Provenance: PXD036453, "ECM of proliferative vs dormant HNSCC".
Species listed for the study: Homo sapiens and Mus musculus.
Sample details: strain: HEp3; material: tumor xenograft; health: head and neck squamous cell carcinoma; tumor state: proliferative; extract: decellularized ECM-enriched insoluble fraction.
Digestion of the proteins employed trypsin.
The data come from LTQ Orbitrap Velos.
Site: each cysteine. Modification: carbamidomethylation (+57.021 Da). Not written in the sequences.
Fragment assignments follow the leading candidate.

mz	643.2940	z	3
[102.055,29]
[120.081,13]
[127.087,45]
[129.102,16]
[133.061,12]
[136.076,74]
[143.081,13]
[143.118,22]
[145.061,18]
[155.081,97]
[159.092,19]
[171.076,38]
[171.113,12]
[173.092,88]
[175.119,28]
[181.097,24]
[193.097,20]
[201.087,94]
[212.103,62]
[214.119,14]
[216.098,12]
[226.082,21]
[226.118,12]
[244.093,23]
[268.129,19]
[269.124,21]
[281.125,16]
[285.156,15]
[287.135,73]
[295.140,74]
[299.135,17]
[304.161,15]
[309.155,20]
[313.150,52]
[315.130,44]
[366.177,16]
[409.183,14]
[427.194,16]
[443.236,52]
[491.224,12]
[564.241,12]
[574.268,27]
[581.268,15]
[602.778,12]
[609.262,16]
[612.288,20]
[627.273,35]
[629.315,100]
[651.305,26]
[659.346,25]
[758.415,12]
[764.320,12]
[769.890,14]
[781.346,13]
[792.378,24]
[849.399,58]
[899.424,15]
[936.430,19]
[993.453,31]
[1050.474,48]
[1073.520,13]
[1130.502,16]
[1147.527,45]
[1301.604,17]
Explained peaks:
* 133.061 = y1
* 287.135 = y3
* 443.236 = y4
* 629.315 = y5
* 792.378 = y6
* 849.399 = y7
* 936.430 = y8
* 993.453 = y9
* 1050.474 = y10
* 1147.527 = y11
* 574.268 = y11(2+)
* 602.778 = y12(2+)
* 1301.604 = y13
* 651.305 = y13(2+)
* 201.087 = b2
* 315.130 = b3
* 627.273 = b6
* 781.346 = b8
* 269.124 = y3-H2O
* 612.288 = y5-NH3
* 1130.502 = y11-NH3
* 609.262 = b6-H2O
* 764.320 = b8-NH3
* 173.092 = a2
* 127.087 = int(PG-CO)
* 145.061 = int(GS)
* 155.081 = int(PG)
* 212.103 = int(NP)
* 216.098 = int(TN)
* 226.082 = int(EN-H2O)
* 244.093 = int(EN)
* 295.140 = int(NPT-H2O)
* 299.135 = int(PGGS)
* 309.155 = int(PGPG)
* 313.150 = int(NPT)
* 366.177 = int(NPGP)
* 427.194 = int(NPTN)
* 102.055 = immonium E
* 136.076 = immonium Y
* 159.092 = immonium W
Proposed peptides:
* AENPTNPGPGGSGYWRPGN: high, 99%
Monoisotopic mass: 1926.8609 Da
Precursor error: -0.4 ppm
Matched intensity: 79%
Measured neutral mass: 1926.860 Da
Order not fixed by the main ion series: A1-E2, P4-N6, P17-G18